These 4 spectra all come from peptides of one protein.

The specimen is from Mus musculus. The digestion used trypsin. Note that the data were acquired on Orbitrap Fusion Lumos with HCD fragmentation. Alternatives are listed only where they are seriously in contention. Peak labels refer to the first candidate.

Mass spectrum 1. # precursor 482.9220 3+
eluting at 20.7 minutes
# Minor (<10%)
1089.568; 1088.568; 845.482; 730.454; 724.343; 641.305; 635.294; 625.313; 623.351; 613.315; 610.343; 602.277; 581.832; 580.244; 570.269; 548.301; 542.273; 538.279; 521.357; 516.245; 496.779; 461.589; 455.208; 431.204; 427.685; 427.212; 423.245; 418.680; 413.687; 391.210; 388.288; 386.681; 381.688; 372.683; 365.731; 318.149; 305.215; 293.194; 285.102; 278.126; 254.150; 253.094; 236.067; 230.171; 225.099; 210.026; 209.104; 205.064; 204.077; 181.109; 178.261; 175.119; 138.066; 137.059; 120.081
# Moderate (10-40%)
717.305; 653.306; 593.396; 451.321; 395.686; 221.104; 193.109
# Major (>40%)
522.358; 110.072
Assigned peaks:
mz,ion
451.321,y1
522.358,y2
593.396,y3
730.454,y4
365.731,y4^2
845.482,y5
423.245,y5^2
496.779,y6^2
581.832,y8^2
285.102,b2
455.208,b4
602.277,b5
717.305,b6
427.685,b7^2
221.104,b2-CH4SO
278.126,b3-CH4SO
391.210,b4-CH4SO
538.279,b5-CH4SO
653.306,b6-CH4SO
418.680,b7-H2O^2
427.212,a4
461.589,prec-CH4SO^3
181.109,int(HA-CO)
205.064,int(M[+15.9949]G)
209.104,int(HA)
225.099,int(DH-CO)
253.094,int(DH)
318.149,int(M[+15.9949]GL)
110.072,imm(H)
120.081,imm(F)
305.215,cleaved tag
Peptide matches:
* HM[+15.9949]GLFDHAAK[+304.2071] - strong

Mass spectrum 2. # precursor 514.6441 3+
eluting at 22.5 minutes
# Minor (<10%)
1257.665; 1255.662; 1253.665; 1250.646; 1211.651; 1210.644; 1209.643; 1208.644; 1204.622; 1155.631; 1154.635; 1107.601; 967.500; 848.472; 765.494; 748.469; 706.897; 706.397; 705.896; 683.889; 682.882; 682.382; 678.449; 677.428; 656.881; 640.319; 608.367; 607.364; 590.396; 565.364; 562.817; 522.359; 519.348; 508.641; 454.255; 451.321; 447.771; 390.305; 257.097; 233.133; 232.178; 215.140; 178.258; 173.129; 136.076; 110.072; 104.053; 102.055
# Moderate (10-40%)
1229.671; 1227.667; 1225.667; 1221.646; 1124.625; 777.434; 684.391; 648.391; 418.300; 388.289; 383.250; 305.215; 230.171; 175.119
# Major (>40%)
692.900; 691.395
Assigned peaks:
mz,ion
175.119,y1
765.494,y4
383.250,y4^2
447.771,y5^2
1124.625,y7
562.817,y7^2
418.300,b1
519.348,b2
648.391,b3
777.434,b4
848.472,b5
590.396,y2-NH3
677.428,y3-NH3
748.469,y4-NH3
1107.601,y7-NH3
390.305,a1
508.641,prec-H2O^3
102.055,imm(E)
305.215,cleaved tag
Peptide matches:
* [+304.2071]-ITEEASK[+304.2071]R - very strong

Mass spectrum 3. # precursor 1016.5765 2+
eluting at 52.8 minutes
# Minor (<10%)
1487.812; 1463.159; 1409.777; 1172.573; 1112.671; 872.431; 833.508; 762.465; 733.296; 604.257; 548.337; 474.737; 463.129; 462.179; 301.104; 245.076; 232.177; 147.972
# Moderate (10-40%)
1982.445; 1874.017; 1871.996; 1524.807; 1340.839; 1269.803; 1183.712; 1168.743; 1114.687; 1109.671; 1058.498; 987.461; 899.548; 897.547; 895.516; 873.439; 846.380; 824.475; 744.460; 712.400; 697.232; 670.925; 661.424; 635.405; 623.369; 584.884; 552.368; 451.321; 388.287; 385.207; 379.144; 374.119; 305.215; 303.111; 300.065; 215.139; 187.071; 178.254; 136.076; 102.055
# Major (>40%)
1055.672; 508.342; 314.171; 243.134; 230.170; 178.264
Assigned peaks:
mz,ion
451.321,y1
508.342,y2
623.369,y3
1055.672,y4
1269.803,y6
635.405,y6^2
1340.839,y7
670.925,y7^2
744.460,y8^2
824.475,y9^2
895.516,y11^2
243.134,b2
314.171,b3
385.207,b4
1409.777,b10
1524.807,b11
846.380,b8-H2O
215.139,a2
303.111,int(AAC[+57.0215])
379.144,int(AC[+57.0215]F)
548.337,int(K[+304.2071]D)
661.424,int(IK[+304.2071]D)
762.465,int(TIK[+304.2071]D)
102.055,imm(E)
305.215,cleaved tag
Peptide matches:
* IEAAC[+57.0215]FATIK[+304.2071]DGK[+304.2071] - very strong

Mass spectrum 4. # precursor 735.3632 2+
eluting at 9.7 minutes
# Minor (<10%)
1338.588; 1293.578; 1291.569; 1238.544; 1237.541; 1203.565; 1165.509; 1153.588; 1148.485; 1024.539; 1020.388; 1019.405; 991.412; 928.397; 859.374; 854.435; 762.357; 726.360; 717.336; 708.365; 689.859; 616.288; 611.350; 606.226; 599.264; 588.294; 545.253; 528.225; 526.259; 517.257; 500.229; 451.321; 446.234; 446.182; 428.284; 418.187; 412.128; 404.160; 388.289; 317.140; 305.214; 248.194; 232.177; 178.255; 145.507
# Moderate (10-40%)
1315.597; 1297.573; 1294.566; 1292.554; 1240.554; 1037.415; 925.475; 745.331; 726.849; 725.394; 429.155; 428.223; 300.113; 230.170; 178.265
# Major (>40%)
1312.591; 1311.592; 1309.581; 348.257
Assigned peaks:
mz,ion
451.321,y1
611.350,y2
725.394,y3
854.435,y4
925.475,y5
1024.539,y6
1153.588,y7
317.140,b2
446.182,b3
545.253,b4
616.288,b5
745.331,b6
859.374,b7
1019.405,b8
708.365,y3-NH3
300.113,b2-NH3
429.155,b3-NH3
528.225,b4-NH3
599.264,b5-NH3
418.187,a3
517.257,a4
588.294,a5
717.336,a6
991.412,a8
726.360,prec-H2O^2
726.849,prec-NH3^2
305.214,cleaved tag
Peptide matches:
* C[+57.0215]REVAENC[+57.0215]K[+304.2071] - very strong

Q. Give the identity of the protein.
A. Isocitrate dehydrogenase [NAD] subunit alpha, mitochondrial (Idh3a, Q9D6R2).

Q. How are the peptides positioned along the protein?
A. ITEEASKR (171-178), CREVAENCK (215-223), HMGLFDHAAK (317-326), IEAACFATIKDGK (327-339).

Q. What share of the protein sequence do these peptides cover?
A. The coverage comes to 40 of 366 residues, or 11%.